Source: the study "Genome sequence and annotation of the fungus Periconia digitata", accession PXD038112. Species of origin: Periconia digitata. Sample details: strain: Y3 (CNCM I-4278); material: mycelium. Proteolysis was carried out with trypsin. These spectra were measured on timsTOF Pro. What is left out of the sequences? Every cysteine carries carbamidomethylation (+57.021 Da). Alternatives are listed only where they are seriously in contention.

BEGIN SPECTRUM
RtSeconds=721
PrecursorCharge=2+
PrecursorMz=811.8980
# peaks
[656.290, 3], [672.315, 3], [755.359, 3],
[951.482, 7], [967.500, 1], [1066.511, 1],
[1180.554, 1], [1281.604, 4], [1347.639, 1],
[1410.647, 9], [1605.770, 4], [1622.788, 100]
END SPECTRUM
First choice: IVETNDPVVHQDEK
Match confidence: 99%
PTMs: none
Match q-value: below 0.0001
Protein: Major facilitator superfamily (MFS) profile domain-containing protein (PDIGIT_LOCUS361, A0A9W4U451)
Location: 198-211
Assignments: 656.290 y5+, 755.359 y6+, 951.482 y8+, 1066.511 y9+, 1180.554 y10+, 1281.604 y11+, 1410.647 y12+, 672.315 b6+, 967.500 b9+, 1347.639 b12+, 1622.788 parent+